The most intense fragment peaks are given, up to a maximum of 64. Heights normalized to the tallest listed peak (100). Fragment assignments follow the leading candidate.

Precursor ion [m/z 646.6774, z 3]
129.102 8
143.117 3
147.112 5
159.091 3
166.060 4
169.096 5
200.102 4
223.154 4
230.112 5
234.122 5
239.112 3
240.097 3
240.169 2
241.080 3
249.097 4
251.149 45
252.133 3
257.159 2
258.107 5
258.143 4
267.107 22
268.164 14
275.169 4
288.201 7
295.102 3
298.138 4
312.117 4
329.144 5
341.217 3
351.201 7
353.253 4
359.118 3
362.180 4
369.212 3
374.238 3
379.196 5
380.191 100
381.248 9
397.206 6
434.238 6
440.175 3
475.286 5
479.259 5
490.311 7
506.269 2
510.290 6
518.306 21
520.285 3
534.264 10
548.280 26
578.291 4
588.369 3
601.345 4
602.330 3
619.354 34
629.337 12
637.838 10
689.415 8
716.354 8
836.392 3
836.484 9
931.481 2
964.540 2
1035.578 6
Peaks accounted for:
- 288.20: y2 +LR
- 716.35: y6
- 931.48: y8 +SK
- 159.09: immonium W
Peptide call: GRPIPNVSWSKPDTDLR (weak)
Precursor neutral mass: 1937.010 Da
Likely co-fragmented peptide: QEAQFTLTVQK (2+, m/z 646.84): y1 147.11, b2 258.11, y2 275.17, b3 329.14, y3 374.24, y4 475.29, y5 588.37, y6 689.42, y7 836.48, y8 964.54, y9 1035.58

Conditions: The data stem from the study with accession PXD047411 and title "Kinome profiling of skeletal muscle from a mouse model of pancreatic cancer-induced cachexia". The biological source of the sample is Mus musculus. Conditions of this sample: strain: C57BL/6J; material: quadriceps muscle; extract: multiplexed kinase inhibitor bead enrichment. The protein sample was treated with trypsin for digestion. Instrument = Q Exactive HF; fragmentation = HCD.